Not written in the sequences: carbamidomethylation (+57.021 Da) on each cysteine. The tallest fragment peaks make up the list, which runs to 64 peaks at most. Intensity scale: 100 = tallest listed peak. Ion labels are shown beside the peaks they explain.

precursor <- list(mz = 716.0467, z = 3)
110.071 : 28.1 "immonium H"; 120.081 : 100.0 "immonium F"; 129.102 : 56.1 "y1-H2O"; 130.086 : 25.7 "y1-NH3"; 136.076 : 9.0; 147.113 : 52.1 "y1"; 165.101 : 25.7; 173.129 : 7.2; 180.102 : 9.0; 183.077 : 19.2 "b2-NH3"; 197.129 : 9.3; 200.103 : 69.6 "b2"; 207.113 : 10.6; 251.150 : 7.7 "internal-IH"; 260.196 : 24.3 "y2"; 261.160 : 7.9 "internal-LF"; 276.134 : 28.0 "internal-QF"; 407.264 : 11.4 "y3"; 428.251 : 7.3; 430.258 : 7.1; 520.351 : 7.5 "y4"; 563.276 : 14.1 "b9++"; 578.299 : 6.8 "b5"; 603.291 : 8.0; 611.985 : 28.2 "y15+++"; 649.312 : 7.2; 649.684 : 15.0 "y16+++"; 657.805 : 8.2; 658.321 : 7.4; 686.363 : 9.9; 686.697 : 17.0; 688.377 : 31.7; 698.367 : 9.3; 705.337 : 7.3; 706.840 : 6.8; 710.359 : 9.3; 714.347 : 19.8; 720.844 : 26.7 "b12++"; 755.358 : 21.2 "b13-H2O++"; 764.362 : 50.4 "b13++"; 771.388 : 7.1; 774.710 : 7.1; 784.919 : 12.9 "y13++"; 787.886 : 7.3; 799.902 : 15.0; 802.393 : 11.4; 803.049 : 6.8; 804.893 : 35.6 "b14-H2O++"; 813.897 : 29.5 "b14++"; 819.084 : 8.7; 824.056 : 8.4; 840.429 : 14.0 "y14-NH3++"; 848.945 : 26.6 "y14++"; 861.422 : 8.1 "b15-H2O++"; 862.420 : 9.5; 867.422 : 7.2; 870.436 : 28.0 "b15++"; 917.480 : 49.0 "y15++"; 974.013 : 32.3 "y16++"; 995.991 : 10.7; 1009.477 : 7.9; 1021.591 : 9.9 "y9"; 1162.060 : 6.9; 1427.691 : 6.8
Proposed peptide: AQIHQFREDSLDSVLFLK
P(correct): 99%
Modifications: none | Molecular formula: C97H152N26O29 | Explained intensity: 71% | Backbone bonds with an ion: 11 of 17 | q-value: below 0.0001 | Residues the ladder does not order: A1-Q2, F6-D9, S10-D12

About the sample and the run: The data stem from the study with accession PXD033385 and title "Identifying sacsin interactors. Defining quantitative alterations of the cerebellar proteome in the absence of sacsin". Species listed for the study: Homo sapiens and Mus musculus. Conditions of this sample: strain: C57BL/6; material: cerebellum; genotype: wild type; extract: whole tissue lysate (8 M urea); method: Orbitrap Exploris 480. Proteins were cut into peptides with trypsin. The method of fragmentation was HCD.